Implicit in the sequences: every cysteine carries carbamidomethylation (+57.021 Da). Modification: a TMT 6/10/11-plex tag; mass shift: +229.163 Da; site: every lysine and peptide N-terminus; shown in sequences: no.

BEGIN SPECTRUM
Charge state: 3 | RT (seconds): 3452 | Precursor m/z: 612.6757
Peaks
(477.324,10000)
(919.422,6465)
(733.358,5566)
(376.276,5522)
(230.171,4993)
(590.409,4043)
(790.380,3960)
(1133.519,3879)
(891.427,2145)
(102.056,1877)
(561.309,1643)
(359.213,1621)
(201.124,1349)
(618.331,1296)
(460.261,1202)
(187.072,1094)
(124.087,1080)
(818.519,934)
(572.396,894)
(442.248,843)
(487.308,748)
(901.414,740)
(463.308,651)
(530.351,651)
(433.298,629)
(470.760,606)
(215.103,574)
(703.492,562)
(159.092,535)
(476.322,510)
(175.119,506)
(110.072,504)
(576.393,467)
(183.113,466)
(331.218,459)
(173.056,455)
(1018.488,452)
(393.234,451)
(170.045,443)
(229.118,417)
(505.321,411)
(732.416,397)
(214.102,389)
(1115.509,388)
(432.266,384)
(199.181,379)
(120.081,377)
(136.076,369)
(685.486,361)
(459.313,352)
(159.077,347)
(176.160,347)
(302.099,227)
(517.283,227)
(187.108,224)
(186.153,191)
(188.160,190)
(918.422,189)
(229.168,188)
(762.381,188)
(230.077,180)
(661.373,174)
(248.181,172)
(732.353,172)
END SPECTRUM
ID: ETTGDGEVDLLTK
Estimated probability: 0.99
Alternatives: none in contention
Modifications: only the fixed ones; Calculated monoisotopic mass: 1834.9930 Da; Mass error: +6.7 ppm; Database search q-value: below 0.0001; Organism: Mus musculus; Observed mass: 1835.005 Da; Order not fixed by the main ion series: none
Matched peaks: 102.056: imm E, 159.077: internal TG, 173.056: internal GD, 187.072: internal GE, 187.108: internal VD-CO, 201.124: internal EV-CO, 215.103: internal VD, 229.118: internal EV, 230.077: internal GDG, 230.171: intact tag, 302.099: internal DGE, 331.218: a1+, 359.213: b1+, 376.276: y1+, 432.266: a2+, 442.248: b2-H2O+, 459.313: y2-H2O+, 460.261: b2+, 477.324: y2+, 561.309: b3+, 572.396: y3-H2O+, 590.409: y3+, 618.331: b4+, 685.486: y4-H2O+, 703.492: y4+, 733.358: b5+, 762.381: a6+, 790.380: b6+, 818.519: y5+, 891.427: a7+, 901.414: b7-H2O+, 919.422: b7+, 1018.488: b8+, 1115.509: b9-H2O+, 1133.519: b9+

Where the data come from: Sample source (organism): Mus musculus. Gastrocnemius or tibialis anterior lysed in SDC, trypsin digested, TMT 10-plex labeled, high-pH fractionated into 12 fractions; nanoLC (EASY-nLC 1000, C18, 90 min gradient) on Q Exactive HF, HCD. Experimental condition: material: skeletal muscle. Proteolysis was carried out with trypsin. Spectra were acquired on Q Exactive HF.